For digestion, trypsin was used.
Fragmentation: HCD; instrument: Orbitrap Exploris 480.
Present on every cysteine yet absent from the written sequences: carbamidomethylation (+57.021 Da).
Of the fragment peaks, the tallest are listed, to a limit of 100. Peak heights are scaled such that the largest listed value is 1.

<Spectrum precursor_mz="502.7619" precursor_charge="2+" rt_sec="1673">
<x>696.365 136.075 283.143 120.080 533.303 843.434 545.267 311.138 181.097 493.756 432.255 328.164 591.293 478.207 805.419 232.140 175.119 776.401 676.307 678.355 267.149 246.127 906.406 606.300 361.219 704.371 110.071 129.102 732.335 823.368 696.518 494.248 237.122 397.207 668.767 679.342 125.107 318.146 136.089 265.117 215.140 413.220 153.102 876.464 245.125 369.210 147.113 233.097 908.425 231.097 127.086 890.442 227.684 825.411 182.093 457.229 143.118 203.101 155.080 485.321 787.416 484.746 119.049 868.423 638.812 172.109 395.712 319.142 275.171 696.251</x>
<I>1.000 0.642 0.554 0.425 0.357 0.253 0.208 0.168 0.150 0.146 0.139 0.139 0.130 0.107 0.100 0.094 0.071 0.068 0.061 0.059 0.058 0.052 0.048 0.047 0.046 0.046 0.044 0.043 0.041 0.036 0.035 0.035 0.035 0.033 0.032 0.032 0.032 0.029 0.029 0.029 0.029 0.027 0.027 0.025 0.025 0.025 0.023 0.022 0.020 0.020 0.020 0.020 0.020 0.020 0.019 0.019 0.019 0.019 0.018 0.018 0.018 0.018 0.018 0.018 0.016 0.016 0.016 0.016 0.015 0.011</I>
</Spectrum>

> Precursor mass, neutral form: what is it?
Using (m/z − 1.00728) × 2, the mass is 1003.509 Da.

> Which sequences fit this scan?
QATLLMDGR [confident, 99%]

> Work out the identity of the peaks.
{"y1": 175.119, "y2": 232.140, "y4": 478.207, "y5": 591.293, "y6": 704.371, "y7": 805.419, "y8": 876.464, "y4-NH3 2+": 231.097, "y7-H2O": 787.416, "b2-H2O": 182.093, "b3-H2O": 283.143, "b4-NH3": 397.207, "a2": 172.109, "precursor-H2O 2+": 493.756, "precursor-NH3 2+": 494.248}

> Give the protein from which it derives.
Plexin domain-containing protein 2 (PLXDC2, Q6UX71), residues 246 to 254.

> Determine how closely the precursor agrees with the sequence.
The expected m/z is 502.7633, making the error -2.8 ppm.